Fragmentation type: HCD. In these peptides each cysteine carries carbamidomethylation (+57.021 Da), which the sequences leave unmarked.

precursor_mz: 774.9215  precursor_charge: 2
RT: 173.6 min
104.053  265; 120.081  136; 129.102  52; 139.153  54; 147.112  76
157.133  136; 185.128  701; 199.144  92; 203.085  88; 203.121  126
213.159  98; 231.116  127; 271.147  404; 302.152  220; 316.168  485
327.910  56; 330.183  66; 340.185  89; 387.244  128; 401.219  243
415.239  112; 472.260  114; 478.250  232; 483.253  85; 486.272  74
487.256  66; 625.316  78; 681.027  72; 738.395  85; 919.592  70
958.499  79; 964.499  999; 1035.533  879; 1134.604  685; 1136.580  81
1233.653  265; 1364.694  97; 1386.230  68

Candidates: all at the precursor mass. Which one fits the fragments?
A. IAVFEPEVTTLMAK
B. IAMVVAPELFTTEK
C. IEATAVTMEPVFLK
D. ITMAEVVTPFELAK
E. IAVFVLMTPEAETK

B
Counting the matched b and y ions gives 3 for A, 12 for B, 3 for C, 1 for D and 3 for E.

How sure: high
Interpreted peaks: y(1) = 147.112; y(4) = 478.250; y(5) = 625.316; y(6) = 738.395; y(8) = 964.499; y(9) = 1035.533; y(10) = 1134.604; y(11) = 1233.653; y(12) = 1364.694; b(2) = 185.128; b(3) = 316.168; b(4) = 415.239; y(1)-H2O = 129.102; a(2) = 157.133; a(4) = 387.244; internal VV = 199.144; internal AM = 203.085; internal MV-CO = 203.121; internal MV = 231.116; internal AMV = 302.152; internal MVV = 330.183; internal PEL = 340.185; internal AMVV = 401.219; internal PELF = 487.256; imm M = 104.053; imm F = 120.081